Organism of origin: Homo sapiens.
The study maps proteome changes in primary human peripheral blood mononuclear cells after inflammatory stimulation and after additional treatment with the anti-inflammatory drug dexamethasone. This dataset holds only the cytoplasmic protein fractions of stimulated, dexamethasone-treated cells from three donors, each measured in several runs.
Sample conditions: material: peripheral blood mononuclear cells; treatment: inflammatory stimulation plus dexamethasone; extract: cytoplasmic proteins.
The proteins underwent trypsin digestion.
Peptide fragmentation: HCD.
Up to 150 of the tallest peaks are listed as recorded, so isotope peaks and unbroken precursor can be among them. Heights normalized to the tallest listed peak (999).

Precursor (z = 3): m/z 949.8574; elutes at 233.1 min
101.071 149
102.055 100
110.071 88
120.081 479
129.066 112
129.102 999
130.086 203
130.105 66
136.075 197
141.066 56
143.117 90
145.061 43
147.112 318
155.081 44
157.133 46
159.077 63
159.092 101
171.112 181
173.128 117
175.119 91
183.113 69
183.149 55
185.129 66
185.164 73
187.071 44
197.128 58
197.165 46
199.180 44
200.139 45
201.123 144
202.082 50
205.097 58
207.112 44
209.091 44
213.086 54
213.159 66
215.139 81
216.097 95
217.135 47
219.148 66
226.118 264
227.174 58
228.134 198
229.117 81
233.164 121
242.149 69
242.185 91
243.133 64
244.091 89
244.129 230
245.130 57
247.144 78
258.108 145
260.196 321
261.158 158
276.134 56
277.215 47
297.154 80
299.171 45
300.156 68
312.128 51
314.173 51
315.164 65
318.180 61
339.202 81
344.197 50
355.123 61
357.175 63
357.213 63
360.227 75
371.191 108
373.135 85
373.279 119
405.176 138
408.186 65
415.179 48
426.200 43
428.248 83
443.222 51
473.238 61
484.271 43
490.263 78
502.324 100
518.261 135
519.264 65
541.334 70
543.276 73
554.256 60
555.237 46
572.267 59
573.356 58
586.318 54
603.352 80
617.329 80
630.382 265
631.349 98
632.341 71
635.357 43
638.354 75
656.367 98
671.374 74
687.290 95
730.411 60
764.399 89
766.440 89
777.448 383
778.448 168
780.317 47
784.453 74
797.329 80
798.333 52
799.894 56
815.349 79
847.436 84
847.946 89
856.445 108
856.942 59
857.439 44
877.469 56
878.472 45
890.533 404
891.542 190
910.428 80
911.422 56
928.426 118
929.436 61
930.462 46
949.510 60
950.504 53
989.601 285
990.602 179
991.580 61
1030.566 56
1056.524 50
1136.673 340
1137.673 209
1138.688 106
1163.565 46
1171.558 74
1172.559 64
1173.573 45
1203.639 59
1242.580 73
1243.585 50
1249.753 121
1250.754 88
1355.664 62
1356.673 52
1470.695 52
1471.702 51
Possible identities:
#1 LGGSQEDQIKN[+0.9840]AIDKLFVLFGAEILK (0.99)
Modifications: deamidation on N11
Mass error: +2.6 ppm
Backbone bonds with an ion: 24 of 25
Species: Homo sapiens
Measured neutral mass: 2846.550 Da
Explained peaks: y1 at 147.112, y2 at 260.196, y3 at 373.279, y4 at 502.324, y5 at 573.356, y6 at 630.382, y7 at 777.448, y8 at 890.533, y9 at 989.601, y10 at 1136.673, y11 at 1249.753, b2 at 171.112, b3 at 228.134, b4 at 315.164, b5 at 443.222, b6 at 572.267, b7 at 687.290, b8 at 815.349, b9 at 928.426, b10 at 1056.524, b11 at 1171.558, b12 at 1242.580, b13 at 1355.664, b14 at 1470.695, b15(2+) at 799.894, b16(2+) at 856.445, y1-18 at 129.102, y1-17 at 130.086, y2-18 at 242.185, b4-18 at 297.154, b5-17 at 426.200, b6-18 at 554.256, b6-17 at 555.237, b9-18 at 910.428, b16-18(2+) at 847.436, a2 at 143.117, a3 at 200.139, internal-GA at 129.066, internal-GS at 145.061, internal-AI-28 at 157.133, internal-N[+0.9840]A-28 at 159.077, internal-AI at 185.129, internal-VL-28 at 185.164, internal-N[+0.9840]A at 187.071, internal-IL-28 at 199.180, internal-ID-28 at 201.123, internal-GGS at 202.082, internal-FG at 205.097, internal-VL at 213.159, internal-EI-28 at 215.139, internal-SQ at 216.097, internal-FV-28 at 219.148, internal-IL at 227.174, internal-ID at 229.117, internal-LF-28 at 233.164, internal-QI at 242.149, internal-EI at 243.133, internal-DQ at 244.091, internal-KN[+0.9840] at 244.129, internal-FV at 247.144, internal-QE at 258.108, internal-LF at 261.158, internal-FGA at 276.134, internal-N[+0.9840]AI at 300.156, internal-AEI at 314.173, internal-LFG at 318.180, internal-QED-18 at 355.123, internal-DQI at 357.175, internal-IKN[+0.9840] at 357.213, internal-LFV at 360.227, internal-GAEI at 371.191, internal-QED at 373.135, internal-FGAE at 405.176, internal-N[+0.9840]AID at 415.179, internal-IKN[+0.9840]A at 428.248, imm Q at 101.071, imm E at 102.055, imm F at 120.081, y1-18+i at 130.105, internal-KN[+0.9840]+i at 245.130, y7+i at 778.448, b16(2+)+i at 856.942, b16(2+)+2i at 857.439, y8+i at 891.542, b9+i at 929.436, y9+i at 990.602, y10+i at 1137.673, b11+i at 1172.559, b11+2i at 1173.573, b12+i at 1243.585, y11+i at 1250.754, b13+i at 1356.673, b14+i at 1471.702